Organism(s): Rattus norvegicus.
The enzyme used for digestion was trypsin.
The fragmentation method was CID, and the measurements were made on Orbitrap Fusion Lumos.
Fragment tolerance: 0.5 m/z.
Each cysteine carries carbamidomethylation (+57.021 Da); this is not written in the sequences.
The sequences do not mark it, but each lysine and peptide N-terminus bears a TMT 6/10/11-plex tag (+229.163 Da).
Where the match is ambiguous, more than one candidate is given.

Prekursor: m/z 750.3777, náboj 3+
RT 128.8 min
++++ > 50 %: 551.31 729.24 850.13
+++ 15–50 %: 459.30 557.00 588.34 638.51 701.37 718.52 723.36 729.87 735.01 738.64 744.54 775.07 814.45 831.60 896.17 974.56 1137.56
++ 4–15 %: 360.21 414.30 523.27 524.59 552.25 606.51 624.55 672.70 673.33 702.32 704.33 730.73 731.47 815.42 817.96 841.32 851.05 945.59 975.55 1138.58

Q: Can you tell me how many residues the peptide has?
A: It has 17 residues.

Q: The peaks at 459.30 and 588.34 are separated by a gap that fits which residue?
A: Gap 129.04: glutamate (E), residue mass 129.04.

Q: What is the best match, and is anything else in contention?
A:
1. ALHPTSM(ox)EYCIIEVNAR: secure, 98%

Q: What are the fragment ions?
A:
360.21 y3
414.30 b2
459.30 y4
523.27 a3
551.31 b3
552.25 b3 isotope
557.00 b8^2+
588.34 y5
606.51 y15-H2O^3+
638.51 b9^2+
701.37 y6
702.32 y6 isotope
718.52 b10^2+
731.47 b5-H2O
744.54 precursor-H2O^3+
775.07 b11^2+
814.45 y7
815.42 y7 isotope
831.60 b12^2+
850.13 y14^2+
896.17 b13^2+
945.59 b14^2+
974.56 y8
975.55 y8 isotope
1137.56 y9
1138.58 y9 isotope